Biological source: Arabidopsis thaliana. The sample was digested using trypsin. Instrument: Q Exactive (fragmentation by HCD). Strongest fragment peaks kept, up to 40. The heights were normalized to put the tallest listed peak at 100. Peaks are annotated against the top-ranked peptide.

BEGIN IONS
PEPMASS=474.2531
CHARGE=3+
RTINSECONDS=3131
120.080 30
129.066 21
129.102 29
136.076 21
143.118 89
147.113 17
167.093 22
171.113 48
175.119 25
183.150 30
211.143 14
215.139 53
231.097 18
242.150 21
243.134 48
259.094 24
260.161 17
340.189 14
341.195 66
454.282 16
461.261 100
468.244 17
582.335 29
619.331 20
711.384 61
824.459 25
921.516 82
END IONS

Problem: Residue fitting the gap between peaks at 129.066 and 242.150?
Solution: The interval measures 113.084 and matches leucine or isoleucine (L/I), residue mass 113.084.

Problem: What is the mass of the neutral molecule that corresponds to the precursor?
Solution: 1419.737 Da [(m/z − 1.00728) × 3].

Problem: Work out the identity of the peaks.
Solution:
* 147.113 = y(1)
* 341.195 = y(2)
* 454.282 = y(3)
* 582.335 = y(4)
* 711.384 = y(5)
* 824.459 = y(6)
* 921.516 = y(7)
* 461.261 = y(7) 2+
* 129.066 = b(2)
* 242.150 = b(3)
* 129.102 = y(1)-H2O
* 468.244 = prec-H2O 3+
* 143.118 = internal GL-CO
* 171.113 = internal GL
* 183.150 = internal PL-CO
* 211.143 = internal PL
* 215.139 = internal LE-CO
* 231.097 = internal EE-CO
* 243.134 = internal LE
* 259.094 = internal EE
* 340.189 = internal EPL

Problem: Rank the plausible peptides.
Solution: AGLEEPLEQIH[+57.0215]K, probability 0.90

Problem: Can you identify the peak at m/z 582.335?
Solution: The ion observed at m/z 582.335 is y(4). It represents the last 4 residues (QIHK), charge 1+.

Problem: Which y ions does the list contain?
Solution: y1, y2, y3, y4, y5, y6 and y7.

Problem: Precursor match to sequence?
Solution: m/z calculated: 474.2525. Resulting error: +1.2 ppm.